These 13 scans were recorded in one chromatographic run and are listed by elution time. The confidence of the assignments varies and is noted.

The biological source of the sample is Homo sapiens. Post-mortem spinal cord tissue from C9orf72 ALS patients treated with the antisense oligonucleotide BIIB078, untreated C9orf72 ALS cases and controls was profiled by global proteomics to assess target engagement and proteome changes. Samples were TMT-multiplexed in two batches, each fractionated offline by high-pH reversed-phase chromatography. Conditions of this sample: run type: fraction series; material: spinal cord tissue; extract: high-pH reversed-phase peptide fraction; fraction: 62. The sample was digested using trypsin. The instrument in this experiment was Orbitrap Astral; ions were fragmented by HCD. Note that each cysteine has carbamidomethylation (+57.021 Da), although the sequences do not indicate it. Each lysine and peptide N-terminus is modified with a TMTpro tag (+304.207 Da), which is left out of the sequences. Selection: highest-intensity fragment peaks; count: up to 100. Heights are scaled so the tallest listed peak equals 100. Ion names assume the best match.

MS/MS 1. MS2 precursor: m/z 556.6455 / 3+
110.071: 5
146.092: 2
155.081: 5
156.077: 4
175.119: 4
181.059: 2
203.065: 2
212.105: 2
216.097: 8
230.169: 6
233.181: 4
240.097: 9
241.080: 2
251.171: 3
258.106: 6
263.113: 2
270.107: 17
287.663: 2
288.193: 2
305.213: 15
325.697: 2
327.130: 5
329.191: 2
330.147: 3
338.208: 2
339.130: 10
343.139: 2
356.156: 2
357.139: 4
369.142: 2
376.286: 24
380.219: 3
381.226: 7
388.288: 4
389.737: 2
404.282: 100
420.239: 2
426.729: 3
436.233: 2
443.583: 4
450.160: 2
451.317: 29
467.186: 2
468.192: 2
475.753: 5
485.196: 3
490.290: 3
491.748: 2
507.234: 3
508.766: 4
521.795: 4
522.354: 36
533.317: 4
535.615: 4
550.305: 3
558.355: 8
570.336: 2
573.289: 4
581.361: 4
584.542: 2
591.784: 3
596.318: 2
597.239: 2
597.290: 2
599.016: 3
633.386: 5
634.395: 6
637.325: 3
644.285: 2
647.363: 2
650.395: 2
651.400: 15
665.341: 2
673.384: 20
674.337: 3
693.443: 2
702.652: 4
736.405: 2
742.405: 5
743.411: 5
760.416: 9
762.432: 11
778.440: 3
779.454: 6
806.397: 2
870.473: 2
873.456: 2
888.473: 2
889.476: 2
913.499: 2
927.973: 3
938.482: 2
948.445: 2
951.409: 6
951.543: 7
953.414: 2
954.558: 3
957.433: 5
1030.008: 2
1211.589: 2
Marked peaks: 451.317: y_1; 522.354: y_2; 651.400: y_3; 779.454: y_4; 404.282: b_1; 558.355: b_3; 673.384: b_4; 760.416: b_5; 888.473: b_6; 633.386: y_3-H2O; 762.432: y_4-NH3; 381.226: y_4-H2O^2+; 742.405: b_5-H2O; 870.473: b_6-H2O; 376.286: a_1; 550.305: precursor-H2O^3+; 155.081: int(PG); 203.065: int(DS); 216.097: int(SQ); 240.097: int(QE-H2O); 258.106: int(QE); 270.107: int(PGD); 357.139: int(PGDS); 485.196: int(PGDSQ); 305.213: cleaved tag; 634.395: y_3-H2O 13C; 743.411: b_5-H2O 13C; 889.476: b_6 13C
Putative IDs:
  VPGDSQQEAK at M+1: confident, 99%
Share of listed intensity explained: 63%
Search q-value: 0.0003
Order not shown by the fragments: P2-G3

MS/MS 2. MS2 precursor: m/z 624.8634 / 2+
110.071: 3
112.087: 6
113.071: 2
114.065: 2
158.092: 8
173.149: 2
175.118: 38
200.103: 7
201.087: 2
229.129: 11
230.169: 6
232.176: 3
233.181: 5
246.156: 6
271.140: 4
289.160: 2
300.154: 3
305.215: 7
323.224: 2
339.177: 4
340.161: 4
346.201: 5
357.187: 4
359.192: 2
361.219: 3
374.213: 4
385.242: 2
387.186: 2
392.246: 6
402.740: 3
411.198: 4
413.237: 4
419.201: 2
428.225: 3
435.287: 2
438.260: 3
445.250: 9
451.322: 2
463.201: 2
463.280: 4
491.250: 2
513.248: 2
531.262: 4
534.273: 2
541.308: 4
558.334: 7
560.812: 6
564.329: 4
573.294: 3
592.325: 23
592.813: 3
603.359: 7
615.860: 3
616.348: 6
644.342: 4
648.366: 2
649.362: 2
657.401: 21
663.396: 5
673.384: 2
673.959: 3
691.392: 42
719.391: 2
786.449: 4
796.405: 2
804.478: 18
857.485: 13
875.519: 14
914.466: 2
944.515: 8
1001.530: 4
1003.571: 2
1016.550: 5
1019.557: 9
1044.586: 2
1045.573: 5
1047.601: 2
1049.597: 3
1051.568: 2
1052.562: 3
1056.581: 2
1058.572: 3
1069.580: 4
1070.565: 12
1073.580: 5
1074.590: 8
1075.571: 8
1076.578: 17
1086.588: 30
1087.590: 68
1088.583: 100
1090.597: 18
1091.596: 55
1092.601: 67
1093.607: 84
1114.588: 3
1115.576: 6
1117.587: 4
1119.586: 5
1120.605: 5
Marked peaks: 175.118: y_1; 246.156: y_2; 374.213: y_3; 445.250: y_4; 558.334: y_5; 657.401: y_6; 786.449: y_7; 857.485: y_8; 392.246: b_1; 463.280: b_2; 592.325: b_3; 691.392: b_4; 804.478: b_5; 875.519: b_6; 1003.571: b_7; 158.092: y_1-NH3; 229.129: y_2-NH3; 357.187: y_3-NH3; 428.225: y_4-NH3; 541.308: y_5-NH3; 673.384: b_4-H2O; 435.287: a_2; 564.329: a_3; 663.396: a_4; 615.860: precursor-H2O^2+; 616.348: precursor-NH3^2+; 271.140: int(AQA); 300.154: int(AEV); 413.237: int(AEVI); 112.087: R-NH3 immonium; 305.215: cleaved tag
Putative IDs:
  SAEVIAQAR: confident, 99%
Share of listed intensity explained: 30%
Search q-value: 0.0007
Order not shown by the fragments: none

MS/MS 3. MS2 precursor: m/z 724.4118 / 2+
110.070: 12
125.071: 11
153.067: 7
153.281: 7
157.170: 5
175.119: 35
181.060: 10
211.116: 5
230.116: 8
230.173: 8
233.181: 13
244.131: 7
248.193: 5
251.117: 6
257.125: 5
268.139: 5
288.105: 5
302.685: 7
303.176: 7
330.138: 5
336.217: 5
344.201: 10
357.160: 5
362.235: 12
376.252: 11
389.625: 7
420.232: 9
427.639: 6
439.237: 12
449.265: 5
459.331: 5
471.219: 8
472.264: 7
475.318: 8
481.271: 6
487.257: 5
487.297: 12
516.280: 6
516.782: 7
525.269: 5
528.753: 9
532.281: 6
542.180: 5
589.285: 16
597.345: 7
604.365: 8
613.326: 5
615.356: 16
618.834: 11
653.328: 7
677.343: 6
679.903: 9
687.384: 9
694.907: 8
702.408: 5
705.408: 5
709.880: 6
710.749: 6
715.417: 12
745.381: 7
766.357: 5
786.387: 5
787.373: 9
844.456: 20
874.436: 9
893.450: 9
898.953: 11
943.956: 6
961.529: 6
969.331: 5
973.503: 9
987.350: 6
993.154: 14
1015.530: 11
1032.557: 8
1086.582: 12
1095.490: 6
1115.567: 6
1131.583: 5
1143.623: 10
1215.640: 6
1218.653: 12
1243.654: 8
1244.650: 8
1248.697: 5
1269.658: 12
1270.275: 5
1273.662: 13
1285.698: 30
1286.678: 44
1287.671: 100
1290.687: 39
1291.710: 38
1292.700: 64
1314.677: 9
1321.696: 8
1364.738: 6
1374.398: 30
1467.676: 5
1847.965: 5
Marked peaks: 175.119: y_1; 303.176: y_2; 487.297: y_4; 615.356: y_5; 844.456: y_7; 1086.582: y_9; 362.235: b_1; 604.365: b_3; 705.408: b_4; 961.529: b_6; 1032.557: b_7; 1015.530: b_7-NH3; 715.417: precursor-H2O^2+
Putative IDs:
  GELTQQALQR: likely, 80%
  GLETQQALQR: unlikely, 10%
Two adjacent residues could be the other way round.

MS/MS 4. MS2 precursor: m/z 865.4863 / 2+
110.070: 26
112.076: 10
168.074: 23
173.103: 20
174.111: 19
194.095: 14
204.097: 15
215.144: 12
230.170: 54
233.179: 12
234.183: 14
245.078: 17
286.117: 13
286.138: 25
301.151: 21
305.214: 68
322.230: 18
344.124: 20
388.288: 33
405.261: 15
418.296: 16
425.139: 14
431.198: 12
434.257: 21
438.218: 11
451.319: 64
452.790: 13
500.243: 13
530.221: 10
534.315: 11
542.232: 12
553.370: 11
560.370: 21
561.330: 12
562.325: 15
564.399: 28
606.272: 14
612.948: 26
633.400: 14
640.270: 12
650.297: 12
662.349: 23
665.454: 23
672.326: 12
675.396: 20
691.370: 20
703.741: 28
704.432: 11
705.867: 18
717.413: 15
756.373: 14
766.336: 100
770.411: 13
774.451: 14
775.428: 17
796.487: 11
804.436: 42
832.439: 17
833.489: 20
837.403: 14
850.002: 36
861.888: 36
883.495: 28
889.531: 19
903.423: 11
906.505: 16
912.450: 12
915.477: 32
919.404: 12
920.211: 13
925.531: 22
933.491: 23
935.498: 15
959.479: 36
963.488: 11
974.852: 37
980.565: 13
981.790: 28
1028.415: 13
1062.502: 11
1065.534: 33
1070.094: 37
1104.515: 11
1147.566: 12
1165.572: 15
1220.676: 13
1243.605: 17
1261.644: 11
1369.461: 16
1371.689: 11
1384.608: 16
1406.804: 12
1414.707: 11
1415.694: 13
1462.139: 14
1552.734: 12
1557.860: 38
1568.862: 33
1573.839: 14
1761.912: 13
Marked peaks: 451.319: y_1; 564.399: y_2; 665.454: y_3; 796.487: y_4; 925.531: y_5; 434.257: b_1; 562.325: b_2; 691.370: b_3; 804.436: b_4; 933.491: b_5; 1165.572: b_7; 915.477: b_5-H2O; 1147.566: b_7-H2O; 1261.644: b_8-NH3; 534.315: a_2; 305.214: cleaved tag
Putative IDs:
  EQELEMTIK at M+1: confident, 99%
Share of listed intensity explained: 21%
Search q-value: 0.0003
Order not shown by the fragments: none

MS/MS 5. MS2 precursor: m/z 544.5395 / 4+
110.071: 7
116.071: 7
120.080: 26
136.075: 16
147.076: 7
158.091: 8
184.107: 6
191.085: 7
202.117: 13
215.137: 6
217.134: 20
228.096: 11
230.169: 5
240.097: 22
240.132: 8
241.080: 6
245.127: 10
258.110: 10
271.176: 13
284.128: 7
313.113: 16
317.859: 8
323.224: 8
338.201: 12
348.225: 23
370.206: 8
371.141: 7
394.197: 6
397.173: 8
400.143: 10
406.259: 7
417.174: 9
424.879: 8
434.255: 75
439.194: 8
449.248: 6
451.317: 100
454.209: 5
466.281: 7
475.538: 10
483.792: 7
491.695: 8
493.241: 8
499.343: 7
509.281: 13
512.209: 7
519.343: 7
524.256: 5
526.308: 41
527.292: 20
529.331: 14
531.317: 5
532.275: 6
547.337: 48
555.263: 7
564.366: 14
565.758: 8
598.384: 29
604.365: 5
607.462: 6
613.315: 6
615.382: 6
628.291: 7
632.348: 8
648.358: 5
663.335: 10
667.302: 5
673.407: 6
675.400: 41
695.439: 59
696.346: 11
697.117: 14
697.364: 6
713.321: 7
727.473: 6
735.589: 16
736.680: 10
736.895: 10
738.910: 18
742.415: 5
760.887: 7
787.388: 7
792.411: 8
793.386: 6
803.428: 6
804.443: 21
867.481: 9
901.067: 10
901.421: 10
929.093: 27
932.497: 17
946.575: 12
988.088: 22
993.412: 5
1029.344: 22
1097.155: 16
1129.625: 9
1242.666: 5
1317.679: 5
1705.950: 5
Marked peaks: 451.317: y_1; 598.384: y_2; 695.439: y_3; 348.225: y_3^2+; 867.481: y_5; 434.255: b_1; 547.337: b_2; 675.400: b_3; 804.443: b_4; 932.497: b_5; 529.331: b_2-H2O; 406.259: a_1; 519.343: a_2; 417.174: int(GDPF); 120.080: F immonium
Putative IDs:
  ELQEQMSRGDPFK at M+2: possible, 50%
  ELQEQ[Deamidated]MSRGDPFK at M+1: possible, 40%
Deamidation and a 13C precursor both add about 1 Da.

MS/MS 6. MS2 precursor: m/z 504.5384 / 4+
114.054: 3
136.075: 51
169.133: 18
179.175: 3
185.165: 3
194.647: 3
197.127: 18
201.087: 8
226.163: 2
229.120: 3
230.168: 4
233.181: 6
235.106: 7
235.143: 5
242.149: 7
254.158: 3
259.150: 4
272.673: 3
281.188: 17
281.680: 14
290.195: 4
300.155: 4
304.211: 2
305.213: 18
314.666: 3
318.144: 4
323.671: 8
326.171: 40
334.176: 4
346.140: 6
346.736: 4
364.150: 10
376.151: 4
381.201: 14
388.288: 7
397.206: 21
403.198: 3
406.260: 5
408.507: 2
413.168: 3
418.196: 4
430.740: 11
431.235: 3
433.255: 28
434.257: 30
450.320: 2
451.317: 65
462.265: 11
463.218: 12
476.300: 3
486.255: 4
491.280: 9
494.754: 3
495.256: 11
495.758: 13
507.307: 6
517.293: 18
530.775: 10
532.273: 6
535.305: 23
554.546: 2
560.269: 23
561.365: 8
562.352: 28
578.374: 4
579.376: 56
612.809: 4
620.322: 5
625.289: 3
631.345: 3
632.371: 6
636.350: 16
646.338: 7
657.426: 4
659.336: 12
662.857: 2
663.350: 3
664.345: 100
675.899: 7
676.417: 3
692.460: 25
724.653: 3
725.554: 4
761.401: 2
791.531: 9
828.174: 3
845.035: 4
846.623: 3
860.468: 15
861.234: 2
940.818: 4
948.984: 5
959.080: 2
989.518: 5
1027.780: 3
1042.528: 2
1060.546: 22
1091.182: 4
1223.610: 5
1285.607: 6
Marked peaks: 451.317: y_1; 226.163: y_1^2+; 579.376: y_2; 290.195: y_2^2+; 692.460: y_3; 346.736: y_3^2+; 791.531: y_4; 675.899: y_9^2+; 434.257: b_1; 535.305: b_2; 664.345: b_3; 761.401: b_4; 860.468: b_5; 989.518: b_6; 1060.546: b_7; 1223.610: b_8; 561.365: y_2-H2O; 562.352: y_2-NH3; 281.680: y_2-NH3^2+; 517.293: b_2-H2O; 646.338: b_3-H2O; 1042.528: b_7-H2O; 406.260: a_1; 507.307: a_2; 636.350: a_3; 169.133: int(PV-CO); 197.127: int(PV); 201.087: int(EA); 229.120: int(VE); 235.106: int(AY); 242.149: int(IQ); 300.155: int(VEA); 326.171: int(EPV); 334.176: int(AYV); 346.140: int(EAY-H2O); 364.150: int(EAY); 397.206: int(PVEA); 463.218: int(VEAY); 560.269: int(PVEAY); 659.336: int(PVEAYV); 136.075: Y immonium; 305.213: cleaved tag
Putative IDs:
  ETEPVEAYVIQK at M+1: confident, 99%
Share of listed intensity explained: 71%
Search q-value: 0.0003
Order not shown by the fragments: none

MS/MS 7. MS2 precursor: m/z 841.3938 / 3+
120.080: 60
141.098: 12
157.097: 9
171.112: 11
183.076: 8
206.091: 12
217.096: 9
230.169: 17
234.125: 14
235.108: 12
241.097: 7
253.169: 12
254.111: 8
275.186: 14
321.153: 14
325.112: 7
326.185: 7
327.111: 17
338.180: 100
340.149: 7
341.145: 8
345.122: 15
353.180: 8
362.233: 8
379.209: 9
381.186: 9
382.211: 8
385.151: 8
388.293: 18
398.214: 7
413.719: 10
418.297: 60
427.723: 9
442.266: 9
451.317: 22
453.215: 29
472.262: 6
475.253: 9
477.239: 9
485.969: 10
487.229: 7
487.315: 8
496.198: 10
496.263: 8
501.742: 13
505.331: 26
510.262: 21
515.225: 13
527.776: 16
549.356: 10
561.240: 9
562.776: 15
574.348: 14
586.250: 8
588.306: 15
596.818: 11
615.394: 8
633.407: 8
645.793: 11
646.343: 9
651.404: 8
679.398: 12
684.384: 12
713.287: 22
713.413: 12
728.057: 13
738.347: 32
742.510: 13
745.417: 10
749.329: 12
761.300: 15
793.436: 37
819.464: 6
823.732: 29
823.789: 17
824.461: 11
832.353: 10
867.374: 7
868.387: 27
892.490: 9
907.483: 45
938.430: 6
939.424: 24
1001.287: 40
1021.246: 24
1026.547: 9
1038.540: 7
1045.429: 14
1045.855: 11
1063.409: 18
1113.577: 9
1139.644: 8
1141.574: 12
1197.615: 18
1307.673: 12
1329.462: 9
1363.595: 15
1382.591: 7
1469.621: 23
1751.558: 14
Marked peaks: 338.180: y_2; 453.215: y_3; 738.347: y_6; 867.374: y_7; 938.430: y_8; 418.297: b_1; 505.331: b_2; 679.398: b_4; 793.436: b_5; 907.483: b_6; 1141.574: b_8; 321.153: y_2-NH3; 1363.595: y_12-H2O; 487.315: b_2-H2O; 574.348: b_3-H2O; 1307.673: b_10-H2O; 651.404: a_4; 327.111: int(PSC-H2O); 345.122: int(PSC); 515.225: int(PSCVA); 120.080: F immonium
Putative IDs:
  ISSSNNFSPSCVAEGLDDYR: confident, 99%
Share of listed intensity explained: 36%
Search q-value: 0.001
Order not shown by the fragments: F7-S8, P9-V12, G15-D17, Y19-R20

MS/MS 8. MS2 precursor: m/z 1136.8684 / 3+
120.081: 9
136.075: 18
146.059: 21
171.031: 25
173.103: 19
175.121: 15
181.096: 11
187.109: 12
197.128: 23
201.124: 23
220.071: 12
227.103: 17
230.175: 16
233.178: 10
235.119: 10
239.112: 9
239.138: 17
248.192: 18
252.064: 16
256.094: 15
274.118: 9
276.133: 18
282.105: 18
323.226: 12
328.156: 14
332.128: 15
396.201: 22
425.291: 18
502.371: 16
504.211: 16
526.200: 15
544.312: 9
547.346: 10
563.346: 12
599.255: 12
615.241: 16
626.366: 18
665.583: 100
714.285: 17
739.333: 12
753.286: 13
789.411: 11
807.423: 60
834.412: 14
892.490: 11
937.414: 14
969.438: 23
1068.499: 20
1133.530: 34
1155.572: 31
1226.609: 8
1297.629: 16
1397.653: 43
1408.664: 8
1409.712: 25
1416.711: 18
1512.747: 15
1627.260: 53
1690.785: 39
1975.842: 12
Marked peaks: 175.121: y_1; 599.255: y_4; 714.285: y_5; 969.438: y_8; 1690.785: y_14; 547.346: b_2; 807.423: b_4; 1155.572: b_7; 1226.609: b_8; 1297.629: b_9; 834.412: y_7-CH4SO; 1512.747: y_13-CH4SO; 789.411: b_4-H2O; 1408.664: b_10-NH3; 504.211: int(YENP); 136.075: Y immonium
Putative IDs:
  EIEMYQGAAQYENPPHIYALADNM[Oxidation]YR at M+1: probable, 90%
Share of listed intensity explained: 27%
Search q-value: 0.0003
Order not shown by the fragments: E1-I2, E3-M4, Y5-G7, Q10-E12, N13-Y18, A19-A21, N23-Y25

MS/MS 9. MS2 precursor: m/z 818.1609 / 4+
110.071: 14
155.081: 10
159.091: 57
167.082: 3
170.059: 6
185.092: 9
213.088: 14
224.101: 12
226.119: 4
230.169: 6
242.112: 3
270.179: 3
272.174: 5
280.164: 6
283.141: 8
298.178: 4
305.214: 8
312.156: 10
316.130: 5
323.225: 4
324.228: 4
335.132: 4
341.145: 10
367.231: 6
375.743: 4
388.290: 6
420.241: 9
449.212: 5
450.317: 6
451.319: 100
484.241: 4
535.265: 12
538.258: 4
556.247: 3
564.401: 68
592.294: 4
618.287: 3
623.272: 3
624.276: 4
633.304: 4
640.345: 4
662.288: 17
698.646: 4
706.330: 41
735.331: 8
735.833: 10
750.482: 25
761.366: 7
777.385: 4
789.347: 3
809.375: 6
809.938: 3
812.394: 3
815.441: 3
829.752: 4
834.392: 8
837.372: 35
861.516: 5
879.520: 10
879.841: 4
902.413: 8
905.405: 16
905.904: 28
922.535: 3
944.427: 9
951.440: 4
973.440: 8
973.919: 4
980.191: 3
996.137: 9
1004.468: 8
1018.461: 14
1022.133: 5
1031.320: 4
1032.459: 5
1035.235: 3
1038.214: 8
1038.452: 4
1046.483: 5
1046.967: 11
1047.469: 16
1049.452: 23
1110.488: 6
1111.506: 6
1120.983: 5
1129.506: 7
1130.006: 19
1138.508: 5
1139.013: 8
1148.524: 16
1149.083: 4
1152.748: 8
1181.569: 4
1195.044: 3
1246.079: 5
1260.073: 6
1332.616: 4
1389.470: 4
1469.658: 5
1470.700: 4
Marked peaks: 451.319: y_1; 564.401: y_2; 750.482: y_3; 375.743: y_3^2+; 879.520: y_4; 420.241: b_1; 535.265: b_2; 592.294: b_3; 706.330: b_4; 837.372: b_5; 1049.452: b_7; 1148.524: b_8; 1332.616: b_10; 1469.658: b_11; 735.331: b_11^2+; 905.405: b_14^2+; 1046.483: b_17^2+; 1138.508: b_19^2+; 1195.044: b_20^2+; 367.231: y_3-NH3^2+; 861.516: y_4-H2O; 1129.506: b_19-H2O^2+; 1130.006: b_19-NH3^2+; 809.375: a_5; 155.081: int(GP); 167.082: int(PS-H2O); 185.092: int(PS); 213.088: int(PD); 224.101: int(GPS-H2O); 226.119: int(PQ); 242.112: int(GPS); 280.164: int(PSL-H2O); 283.141: int(PQG); 298.178: int(PSL); 312.156: int(PDV); 316.130: int(EW); 341.145: int(PQD); 662.288: int(PSHPQD); 110.071: H immonium; 159.091: W immonium; 305.214: cleaved tag; 735.833: b_11^2+ 13C; 905.904: b_14^2+ 13C; 1139.013: b_19^2+ 13C
Putative IDs:
  DDGNMPDVPSHPQDPQGPSLEWLK at M+2: confident, 99%
Share of listed intensity explained: 69%
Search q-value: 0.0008
Order not shown by the fragments: P6-D7, P9-S10, P12-D14, P15-G17, P18-S19

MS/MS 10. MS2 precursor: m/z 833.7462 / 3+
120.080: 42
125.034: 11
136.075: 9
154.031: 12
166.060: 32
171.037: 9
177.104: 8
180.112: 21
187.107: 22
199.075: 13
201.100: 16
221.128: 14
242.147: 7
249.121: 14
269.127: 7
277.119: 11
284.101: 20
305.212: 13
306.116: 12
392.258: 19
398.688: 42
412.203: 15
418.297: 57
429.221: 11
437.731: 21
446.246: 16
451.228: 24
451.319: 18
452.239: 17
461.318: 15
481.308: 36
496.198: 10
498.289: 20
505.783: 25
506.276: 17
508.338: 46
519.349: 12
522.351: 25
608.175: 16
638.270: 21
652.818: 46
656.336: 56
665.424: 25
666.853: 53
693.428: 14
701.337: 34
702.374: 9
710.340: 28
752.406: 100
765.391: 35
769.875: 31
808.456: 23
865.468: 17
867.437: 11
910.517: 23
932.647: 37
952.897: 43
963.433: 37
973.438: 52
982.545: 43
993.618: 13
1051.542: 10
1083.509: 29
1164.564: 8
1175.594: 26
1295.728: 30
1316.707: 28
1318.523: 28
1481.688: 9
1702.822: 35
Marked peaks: 451.319: y_1; 508.338: y_2; 752.406: y_4; 867.437: y_5; 1083.509: y_7; 418.297: b_1; 693.428: b_3; 808.456: b_4; 1164.564: y_8-H2O; 665.424: a_3; 120.080: F immonium; 305.212: cleaved tag
Putative IDs:
  LQFDTFEMVSEDEDGK at M+1: confident, 99%
Share of listed intensity explained: 23%
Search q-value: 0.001
Order not shown by the fragments: Q2-F3, T5-V9, S10-E11, E13-D14

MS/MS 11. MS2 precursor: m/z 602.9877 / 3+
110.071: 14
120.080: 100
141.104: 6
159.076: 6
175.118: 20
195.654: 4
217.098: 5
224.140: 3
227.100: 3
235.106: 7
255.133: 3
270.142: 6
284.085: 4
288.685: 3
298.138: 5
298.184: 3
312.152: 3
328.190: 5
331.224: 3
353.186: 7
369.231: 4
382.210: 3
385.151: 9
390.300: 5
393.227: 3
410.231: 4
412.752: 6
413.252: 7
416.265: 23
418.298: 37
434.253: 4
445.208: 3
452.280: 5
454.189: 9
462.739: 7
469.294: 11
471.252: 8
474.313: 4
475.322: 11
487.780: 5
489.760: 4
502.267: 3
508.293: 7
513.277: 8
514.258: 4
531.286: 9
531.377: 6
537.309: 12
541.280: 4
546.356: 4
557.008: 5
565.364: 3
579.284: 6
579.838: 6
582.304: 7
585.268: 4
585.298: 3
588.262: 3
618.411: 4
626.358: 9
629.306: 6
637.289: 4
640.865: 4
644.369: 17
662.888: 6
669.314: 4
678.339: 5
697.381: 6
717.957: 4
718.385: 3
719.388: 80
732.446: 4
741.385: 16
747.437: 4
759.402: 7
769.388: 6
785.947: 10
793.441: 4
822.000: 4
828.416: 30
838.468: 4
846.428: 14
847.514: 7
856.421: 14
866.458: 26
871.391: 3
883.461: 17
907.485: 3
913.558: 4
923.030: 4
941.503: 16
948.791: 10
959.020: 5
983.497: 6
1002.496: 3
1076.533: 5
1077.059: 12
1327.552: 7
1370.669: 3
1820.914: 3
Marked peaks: 175.118: y_1; 416.265: y_3; 531.286: y_4; 644.369: y_5; 741.385: y_6; 828.416: y_7; 941.503: y_8; 471.252: y_8^2+; 418.298: b_1; 475.322: b_2; 719.388: b_4; 866.458: b_5; 513.277: y_4-H2O; 514.258: y_4-NH3; 626.358: y_5-H2O; 462.739: y_8-NH3^2+; 390.300: a_1; 298.138: int(ISD[Dehydrated]); 445.208: int(FISD[Dehydrated]); 454.189: int(D[Dehydrated]LDQ); 120.080: F immonium
Putative IDs:
  IGEDFISD[Dehydrated]LDQLR: possible, 55%
  IGEDFIS[Dehydrated]DLDQLR: unlikely, 30%
The peaks do not settle the modification site.

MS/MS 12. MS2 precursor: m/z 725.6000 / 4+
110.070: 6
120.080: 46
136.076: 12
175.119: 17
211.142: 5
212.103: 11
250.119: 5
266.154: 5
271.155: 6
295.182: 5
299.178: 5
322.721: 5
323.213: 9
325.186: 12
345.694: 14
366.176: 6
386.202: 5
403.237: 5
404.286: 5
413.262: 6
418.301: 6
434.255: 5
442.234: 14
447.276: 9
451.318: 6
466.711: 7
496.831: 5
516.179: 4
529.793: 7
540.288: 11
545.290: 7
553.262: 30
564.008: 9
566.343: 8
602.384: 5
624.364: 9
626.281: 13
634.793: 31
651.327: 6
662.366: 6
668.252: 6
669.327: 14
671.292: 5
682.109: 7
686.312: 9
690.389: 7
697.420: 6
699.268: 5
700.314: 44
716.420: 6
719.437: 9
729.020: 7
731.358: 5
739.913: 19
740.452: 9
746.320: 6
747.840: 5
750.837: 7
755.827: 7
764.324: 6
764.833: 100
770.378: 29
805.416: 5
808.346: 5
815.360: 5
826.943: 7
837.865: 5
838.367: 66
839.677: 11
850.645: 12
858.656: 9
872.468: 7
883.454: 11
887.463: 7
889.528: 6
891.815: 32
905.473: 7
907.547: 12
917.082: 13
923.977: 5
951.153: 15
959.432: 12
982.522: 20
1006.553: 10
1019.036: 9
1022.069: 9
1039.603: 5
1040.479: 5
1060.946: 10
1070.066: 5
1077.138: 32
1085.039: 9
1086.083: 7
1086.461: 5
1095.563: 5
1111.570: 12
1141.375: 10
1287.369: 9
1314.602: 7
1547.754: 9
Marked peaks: 175.119: y_1; 540.288: y_4; 669.327: y_5; 770.378: y_6; 883.454: y_7; 442.234: y_7^2+; 982.522: y_8; 1111.570: y_9; 690.389: b_3; 345.694: b_3^2+; 553.262: b_7^2+; 634.793: b_8^2+; 700.314: b_9^2+; 764.833: b_10^2+; 838.367: b_11^2+; 959.432: b_13^2+; 386.202: y_3-NH3; 651.327: y_5-H2O; 626.281: b_8-NH3^2+; 755.827: b_10-H2O^2+; 366.176: int(HLD); 110.070: H immonium; 120.080: F immonium; 136.076: Y immonium
Putative IDs:
  NRN[Deamidated]GDENYMEFLEVLTEHLDR: likely, 80%
  N[Deamidated]RNGDENYMEFLEVLTEHLDR: unlikely, 15%
The peaks do not settle the modification site.

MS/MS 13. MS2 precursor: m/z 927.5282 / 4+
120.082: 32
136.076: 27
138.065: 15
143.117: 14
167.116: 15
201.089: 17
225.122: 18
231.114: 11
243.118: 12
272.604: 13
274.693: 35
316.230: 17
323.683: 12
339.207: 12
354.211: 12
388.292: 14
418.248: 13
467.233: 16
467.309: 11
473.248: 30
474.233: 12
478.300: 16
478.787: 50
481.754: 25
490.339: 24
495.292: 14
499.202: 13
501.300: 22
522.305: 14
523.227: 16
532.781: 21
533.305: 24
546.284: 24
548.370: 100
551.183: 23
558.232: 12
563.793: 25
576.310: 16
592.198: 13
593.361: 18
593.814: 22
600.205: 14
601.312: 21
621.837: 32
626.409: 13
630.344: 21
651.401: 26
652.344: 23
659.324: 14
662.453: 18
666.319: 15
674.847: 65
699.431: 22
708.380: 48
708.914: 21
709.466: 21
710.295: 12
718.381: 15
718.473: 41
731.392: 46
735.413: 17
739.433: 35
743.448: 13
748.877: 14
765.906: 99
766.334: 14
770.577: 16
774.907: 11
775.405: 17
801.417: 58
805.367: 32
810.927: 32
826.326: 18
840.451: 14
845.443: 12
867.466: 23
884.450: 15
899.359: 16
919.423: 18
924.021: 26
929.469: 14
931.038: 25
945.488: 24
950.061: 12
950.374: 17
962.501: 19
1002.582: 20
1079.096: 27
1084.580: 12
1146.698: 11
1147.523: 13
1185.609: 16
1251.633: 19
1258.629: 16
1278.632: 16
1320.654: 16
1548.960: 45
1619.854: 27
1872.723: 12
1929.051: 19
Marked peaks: 548.370: y_2; 274.693: y_2^2+; 718.473: y_4; 1548.960: y_13; 931.038: y_16^2+; 323.683: b_3^2+; 962.501: b_6; 481.754: b_6^2+; 601.312: b_9^2+; 674.847: b_10^2+; 731.392: b_11^2+; 774.907: b_12^2+; 1619.854: b_13; 945.488: b_6-NH3; 473.248: b_6-NH3^2+; 765.906: b_12-H2O^2+; 801.417: b_13-H2O^2+; 533.305: int(PPPAAV); 120.082: F immonium; 775.405: b_12^2+ 13C
Putative IDs:
  FGHSQTPAAFLSALLPSQPPPAAVNALGLPK at M+1: probable, 90%
Share of listed intensity explained: 34%
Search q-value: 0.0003
Order not shown by the fragments: F1-H3, S4-T6, P7-A9, P16-Q18, P19-L27, G28-L29, P30-K31